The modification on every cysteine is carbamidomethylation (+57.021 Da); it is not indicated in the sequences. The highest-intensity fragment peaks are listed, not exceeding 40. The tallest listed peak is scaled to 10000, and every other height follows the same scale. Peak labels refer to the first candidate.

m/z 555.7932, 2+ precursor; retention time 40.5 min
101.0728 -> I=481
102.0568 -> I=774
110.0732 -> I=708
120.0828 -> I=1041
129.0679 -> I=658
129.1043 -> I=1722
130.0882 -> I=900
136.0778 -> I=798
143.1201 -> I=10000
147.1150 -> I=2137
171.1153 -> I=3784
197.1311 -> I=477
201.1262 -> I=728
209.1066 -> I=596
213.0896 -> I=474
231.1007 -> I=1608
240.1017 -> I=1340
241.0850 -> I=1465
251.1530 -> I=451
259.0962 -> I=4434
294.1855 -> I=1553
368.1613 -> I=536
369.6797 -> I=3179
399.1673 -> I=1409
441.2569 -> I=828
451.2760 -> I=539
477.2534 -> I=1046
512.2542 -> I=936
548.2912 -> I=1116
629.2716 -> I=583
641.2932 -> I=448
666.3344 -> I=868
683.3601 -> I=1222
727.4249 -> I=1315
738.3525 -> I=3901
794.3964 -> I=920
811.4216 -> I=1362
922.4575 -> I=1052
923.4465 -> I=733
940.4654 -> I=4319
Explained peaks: 147.1150 = y_1, 294.1855 = y_2, 441.2569 = y_3, 683.3601 = y_5, 811.4216 = y_6, 940.4654 = y_7, 171.1153 = b_2, 129.1043 = y_1-H2O, 130.0882 = y_1-NH3, 666.3344 = y_5-NH3, 794.3964 = y_6-NH3, 922.4575 = y_7-H2O, 923.4465 = y_7-NH3, 143.1201 = a_2, 101.0728 = immonium Q, 102.0568 = immonium E, 120.0828 = immonium F
Putative IDs:
1. AVEQQNFFK	99%
Monoisotopic mass: 1109.5506 Da
Intensity explained: 54%
Bond coverage: 6 of 8
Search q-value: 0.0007
Precursor neutral mass: 1109.572 Da

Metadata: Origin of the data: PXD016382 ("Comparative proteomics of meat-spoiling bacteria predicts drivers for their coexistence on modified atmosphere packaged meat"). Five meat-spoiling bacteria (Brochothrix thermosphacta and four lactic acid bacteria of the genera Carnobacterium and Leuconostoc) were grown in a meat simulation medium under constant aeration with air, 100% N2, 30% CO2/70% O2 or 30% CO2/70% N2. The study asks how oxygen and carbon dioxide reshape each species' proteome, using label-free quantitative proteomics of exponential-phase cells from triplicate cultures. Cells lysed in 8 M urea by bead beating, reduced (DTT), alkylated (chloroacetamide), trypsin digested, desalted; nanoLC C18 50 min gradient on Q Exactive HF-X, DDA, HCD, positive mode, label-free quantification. Sample details: material: bacterial cells; medium: meat simulation medium; time: exponential growth phase. Peptides were generated by digestion with trypsin. Fragmentation by HCD; spectra measured on Q Exactive HF-X.